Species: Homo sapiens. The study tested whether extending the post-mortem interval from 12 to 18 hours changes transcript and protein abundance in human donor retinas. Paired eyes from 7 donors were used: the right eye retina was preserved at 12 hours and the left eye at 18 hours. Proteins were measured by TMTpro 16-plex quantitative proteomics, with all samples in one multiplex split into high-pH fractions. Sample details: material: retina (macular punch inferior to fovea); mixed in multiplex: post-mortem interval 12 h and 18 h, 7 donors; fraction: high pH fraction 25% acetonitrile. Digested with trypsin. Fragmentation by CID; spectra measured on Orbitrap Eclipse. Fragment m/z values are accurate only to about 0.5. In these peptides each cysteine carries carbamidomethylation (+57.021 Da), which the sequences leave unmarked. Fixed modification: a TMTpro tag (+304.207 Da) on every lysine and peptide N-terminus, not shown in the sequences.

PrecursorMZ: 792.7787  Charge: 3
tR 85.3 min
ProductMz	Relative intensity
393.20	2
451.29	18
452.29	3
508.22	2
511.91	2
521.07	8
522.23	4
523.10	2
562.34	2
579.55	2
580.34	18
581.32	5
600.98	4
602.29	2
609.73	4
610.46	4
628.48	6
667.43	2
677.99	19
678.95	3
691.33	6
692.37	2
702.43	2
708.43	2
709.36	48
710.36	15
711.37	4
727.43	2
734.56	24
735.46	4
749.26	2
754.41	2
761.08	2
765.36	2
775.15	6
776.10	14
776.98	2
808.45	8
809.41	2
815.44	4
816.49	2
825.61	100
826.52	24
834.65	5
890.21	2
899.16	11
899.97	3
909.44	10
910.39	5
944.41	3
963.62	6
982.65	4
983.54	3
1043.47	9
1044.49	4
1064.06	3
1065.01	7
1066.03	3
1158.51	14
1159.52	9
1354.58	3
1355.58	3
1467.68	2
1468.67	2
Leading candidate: YYAIEVDPVLTVEEK
Confidence: very high
PTMs: only the fixed ones
Calculated mass: 2375.3121 Da
Mass error: +0.9 ppm
Intensity explained: 76%
Protein match: Cytosolic 5'-nucleotidase 3A (NT5C3A, Q9H0P0)
Measured neutral mass: 2375.314 Da
Order not shown by the fragments: Y1-A3
Peak identities:
451.29: y1
580.34: y2
709.36: y3
808.45: y4
909.44: y5
609.73: y8 2+
667.43: y9 2+
702.43: b3
815.44: b4
944.41: b5
1043.47: b6
1158.51: b7
628.48: b8 2+
1354.58: b9
677.99: b9 2+
1467.68: b10
734.56: b10 2+
899.16: b13 2+
963.62: b14 2+
562.34: y2-H2O
691.33: y3-H2O
776.10: b11-H2O 2+
825.61: b12-H2O 2+
452.29: y1 isotope
581.32: y2 isotope
710.36: y3 isotope
809.41: y4 isotope
816.49: b4 isotope
910.39: y5 isotope
1044.49: b6 isotope
1159.52: b7 isotope
1355.58: b9 isotope
1468.67: b10 isotope